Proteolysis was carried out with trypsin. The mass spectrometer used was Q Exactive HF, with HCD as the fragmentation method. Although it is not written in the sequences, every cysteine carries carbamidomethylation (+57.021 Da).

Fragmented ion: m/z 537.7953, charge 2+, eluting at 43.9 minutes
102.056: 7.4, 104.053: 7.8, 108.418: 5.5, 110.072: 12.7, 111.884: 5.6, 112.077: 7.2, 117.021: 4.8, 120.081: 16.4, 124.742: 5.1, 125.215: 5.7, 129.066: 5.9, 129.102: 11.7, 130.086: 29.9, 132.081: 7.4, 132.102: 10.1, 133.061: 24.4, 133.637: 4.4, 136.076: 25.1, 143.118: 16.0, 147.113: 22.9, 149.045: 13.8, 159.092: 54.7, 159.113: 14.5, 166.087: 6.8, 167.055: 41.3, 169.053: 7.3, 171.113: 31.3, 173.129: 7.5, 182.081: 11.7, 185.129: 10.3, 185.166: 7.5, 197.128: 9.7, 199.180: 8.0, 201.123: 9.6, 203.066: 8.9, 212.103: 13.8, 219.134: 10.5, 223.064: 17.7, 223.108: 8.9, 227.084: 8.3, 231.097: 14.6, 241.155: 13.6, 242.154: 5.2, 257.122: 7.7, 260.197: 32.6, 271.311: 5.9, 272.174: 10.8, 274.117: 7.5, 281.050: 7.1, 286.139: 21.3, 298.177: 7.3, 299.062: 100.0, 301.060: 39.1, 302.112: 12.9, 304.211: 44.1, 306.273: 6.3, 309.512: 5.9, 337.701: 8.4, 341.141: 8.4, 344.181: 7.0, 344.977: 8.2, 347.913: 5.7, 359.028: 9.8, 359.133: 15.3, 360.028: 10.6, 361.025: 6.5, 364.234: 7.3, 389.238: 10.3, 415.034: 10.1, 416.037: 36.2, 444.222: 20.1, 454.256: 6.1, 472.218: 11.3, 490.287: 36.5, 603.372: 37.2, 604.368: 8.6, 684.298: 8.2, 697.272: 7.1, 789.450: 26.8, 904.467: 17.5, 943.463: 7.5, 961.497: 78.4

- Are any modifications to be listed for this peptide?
  No, none to report.

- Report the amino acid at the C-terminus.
  Lysine (K)

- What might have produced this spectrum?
  IGDWITEIK
P(correct): 99%

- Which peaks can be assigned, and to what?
  y(8)	961.497
Imm-W	159.092
y(5)	603.372
y(4)	490.287
y(2)	260.197
b(2)	171.113
y(1)-NH3	130.086
y(6)	789.450
y(1)	147.113
b(3)	286.139
a(4)	444.222
a(2)	143.118
internal GDW	359.133
y(1)-H2O	129.102
b(4)	472.218
y(3)	389.238
Imm-E	102.056
internal ITE	344.181

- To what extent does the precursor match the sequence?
  The calculated value is m/z 537.7951, and the resulting error is +0.3 ppm.

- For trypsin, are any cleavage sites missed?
  Count: 0.

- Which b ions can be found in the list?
  b2, b3 and b4.

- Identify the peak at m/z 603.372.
  Assignment for m/z 603.372: y(5), i.e. the last 5 residues (ITEIK), charge 1+.